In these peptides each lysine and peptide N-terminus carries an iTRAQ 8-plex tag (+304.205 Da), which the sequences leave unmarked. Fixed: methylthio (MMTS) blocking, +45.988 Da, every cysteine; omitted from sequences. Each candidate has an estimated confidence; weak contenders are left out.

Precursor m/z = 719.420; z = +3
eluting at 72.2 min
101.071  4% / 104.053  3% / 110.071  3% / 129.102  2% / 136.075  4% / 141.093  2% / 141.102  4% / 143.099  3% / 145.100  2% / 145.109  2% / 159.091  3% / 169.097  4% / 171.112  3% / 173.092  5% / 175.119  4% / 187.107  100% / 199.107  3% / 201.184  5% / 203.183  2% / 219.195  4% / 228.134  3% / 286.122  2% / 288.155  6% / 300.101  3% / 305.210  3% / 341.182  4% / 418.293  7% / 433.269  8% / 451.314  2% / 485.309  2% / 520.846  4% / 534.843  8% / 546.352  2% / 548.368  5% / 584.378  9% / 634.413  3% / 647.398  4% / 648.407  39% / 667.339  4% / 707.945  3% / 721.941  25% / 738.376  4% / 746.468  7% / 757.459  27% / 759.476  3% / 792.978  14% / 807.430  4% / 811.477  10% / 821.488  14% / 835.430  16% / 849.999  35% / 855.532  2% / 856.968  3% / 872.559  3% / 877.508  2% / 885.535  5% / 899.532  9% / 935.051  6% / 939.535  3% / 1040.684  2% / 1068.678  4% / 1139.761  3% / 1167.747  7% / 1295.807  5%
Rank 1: QLGRLPVVQFAAGGVATPA
Conf.: secure, 99%
Other contenders: n/a
Elemental formula: C91[13C]7H162N27[15N]O26
Backbone bonds with an ion: 16 of 18
Neutral mass: 2155.238 Da
Order taken from the database: G3-R4, P18-A19
Peaks accounted for: imm. Q at 101.071; y2-H2O at 169.097; internal LG at 171.112; internal AT at 173.092; y2 at 187.107; internal TP at 199.107; internal VQ at 228.134; y3 at 288.155; whole tag at 305.210; y4-H2O at 341.182; b1 at 433.269; b6^2 at 485.309; b7^2 at 534.843; b2 at 546.352; b8^2 at 584.378; b9^2 at 648.407; b10^2 at 721.941; b11^2 at 757.459; b4 at 759.476; b12^2 at 792.978; b13^2 at 821.488; b14^2 at 849.999; b5-NH3 at 855.532; b5 at 872.559; b15^2 at 899.532; b16^2 at 935.051; a7 at 1040.684; b7 at 1068.678; b8 at 1167.747; b9 at 1295.807

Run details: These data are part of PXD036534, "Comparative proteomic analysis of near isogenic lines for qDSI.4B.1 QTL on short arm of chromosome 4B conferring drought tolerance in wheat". Organism(s): Triticum aestivum. Near-isogenic wheat lines differing at the drought tolerance QTL qDSI.4B.1 on chromosome 4BS (tolerant versus susceptible isolines) were grown under well-watered or drought stress conditions, and flag leaves were sampled 7 days after anthesis. Leaf proteomes were compared by iTRAQ 8-plex labelling to find proteins behind the tolerance, with three biological replicates. Proteins were digested with trypsin. Spectrometer: Q Exactive HF.